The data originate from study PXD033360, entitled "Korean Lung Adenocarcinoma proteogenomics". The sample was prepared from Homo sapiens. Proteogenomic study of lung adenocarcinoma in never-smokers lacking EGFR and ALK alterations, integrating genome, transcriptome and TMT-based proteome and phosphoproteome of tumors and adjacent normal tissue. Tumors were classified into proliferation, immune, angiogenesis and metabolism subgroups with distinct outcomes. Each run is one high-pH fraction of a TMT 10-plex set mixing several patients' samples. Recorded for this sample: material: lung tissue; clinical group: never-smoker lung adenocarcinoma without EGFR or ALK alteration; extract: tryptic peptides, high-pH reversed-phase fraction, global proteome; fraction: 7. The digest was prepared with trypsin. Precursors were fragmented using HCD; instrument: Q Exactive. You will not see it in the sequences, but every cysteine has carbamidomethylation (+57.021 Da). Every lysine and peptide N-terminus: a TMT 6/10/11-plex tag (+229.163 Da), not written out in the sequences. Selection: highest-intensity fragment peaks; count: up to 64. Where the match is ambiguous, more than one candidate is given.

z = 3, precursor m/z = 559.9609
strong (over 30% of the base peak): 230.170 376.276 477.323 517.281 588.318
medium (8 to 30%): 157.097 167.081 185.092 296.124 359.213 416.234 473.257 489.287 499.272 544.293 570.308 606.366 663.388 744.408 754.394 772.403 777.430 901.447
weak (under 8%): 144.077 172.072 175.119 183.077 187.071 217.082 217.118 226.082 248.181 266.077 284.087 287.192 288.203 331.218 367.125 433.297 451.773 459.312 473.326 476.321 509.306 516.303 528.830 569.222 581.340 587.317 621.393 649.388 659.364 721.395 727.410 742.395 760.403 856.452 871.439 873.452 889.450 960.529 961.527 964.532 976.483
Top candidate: EGTAPSENGETK
Est. probability: 99%
Not ruled out: nothing close
PTMs: only the fixed ones
Elemental formula: C64[13C]8H118N16[15N]2O27
Monoisotopic mass: 1676.8623 Da
Explained intensity: 77%
Cleavages seen: 10 of 11
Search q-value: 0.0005
Species: Homo sapiens
Order not shown by the fragments: P5-S6
What each peak is: b4 at 588.318, y2 at 477.323, b3 at 517.281, y1 at 376.276, intact tag at 230.170, y4 at 663.388, a3 at 489.287, b6-H2O at 754.394, y3 at 606.366, b6 at 772.403, int. PS-H2O at 167.081, int. PS at 185.092, b4-H2O at 570.308, b3-H2O at 499.272, b7 at 901.447, y5 at 777.430, b2 at 416.234, b1 at 359.213, a6 at 744.408, int. PS-CO at 157.097, y5-NH3 at 760.403, a7 at 873.452, int. NG at 172.072, y2-H2O at 459.312, y7-NH3 at 976.483, a1 at 331.218, y6-NH3 at 889.450, int. GE at 187.071, int. SE at 217.082, int. NG-CO at 144.077